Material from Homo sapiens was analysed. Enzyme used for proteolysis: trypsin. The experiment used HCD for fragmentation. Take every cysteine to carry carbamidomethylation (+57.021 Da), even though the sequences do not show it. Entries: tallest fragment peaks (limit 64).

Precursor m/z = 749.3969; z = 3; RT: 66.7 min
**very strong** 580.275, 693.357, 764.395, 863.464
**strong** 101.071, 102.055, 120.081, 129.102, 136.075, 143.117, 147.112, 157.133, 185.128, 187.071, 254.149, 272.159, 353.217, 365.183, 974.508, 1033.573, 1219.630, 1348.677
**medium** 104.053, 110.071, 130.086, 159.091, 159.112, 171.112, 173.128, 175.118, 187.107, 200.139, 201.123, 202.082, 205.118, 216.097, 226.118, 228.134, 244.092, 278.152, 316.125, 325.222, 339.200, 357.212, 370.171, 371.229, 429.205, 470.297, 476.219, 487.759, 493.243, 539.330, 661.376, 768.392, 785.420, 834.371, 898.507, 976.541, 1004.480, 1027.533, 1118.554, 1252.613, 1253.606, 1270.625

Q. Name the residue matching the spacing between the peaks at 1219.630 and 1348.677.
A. The gap comes to 129.047. The residue that fits is glutamate (E), residue mass 129.043.

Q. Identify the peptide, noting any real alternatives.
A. ALSVVSNNIEGEGLVALSQSMK
Confidence: very strong, 99%

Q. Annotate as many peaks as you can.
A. 147.112 y_1, 278.152 y_2, 365.183 y_3, 493.243 y_4, 580.275 y_5, 693.357 y_6, 764.395 y_7, 863.464 y_8, 976.541 y_9, 1033.573 y_10, 1219.630 y_12, 1348.677 y_13, 185.128 b_2, 272.159 b_3, 371.229 b_4, 470.297 b_5, 785.420 b_8, 1027.533 b_10, 1270.625 b_13, 129.102 y_1-H2O, 130.086 y_1-NH3, 476.219 y_4-NH3, 254.149 b_3-H2O, 353.217 b_4-H2O, 768.392 b_8-NH3, 1252.613 b_13-H2O, 1253.606 b_13-NH3, 157.133 a_2, 143.117 int(GL-CO), 159.112 int(SV-CO), 171.112 int(GL), 173.128 int(LS-CO), 187.071 int(EG), 187.107 int(SV), 200.139 int(NI-CO), 201.123 int(LS), 202.082 int(SN), 216.097 int(SQ), 228.134 int(NI), 244.092 int(GEG), 316.125 int(SNN), 429.205 int(SNNI), 101.071 imm(Q), 102.055 imm(E), 104.053 imm(M)

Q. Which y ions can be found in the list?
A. y1, y2, y3, y4, y5, y6, y7, y8, y9, y10, y12 and y13.

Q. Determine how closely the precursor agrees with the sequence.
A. The m/z should be 749.3947 in theory, so the error is +2.9 ppm.

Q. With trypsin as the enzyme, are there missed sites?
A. It has none.

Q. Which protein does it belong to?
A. Leucine-rich repeat-containing protein 34 (LRRC34, Q8IZ02), residues 355 to 376.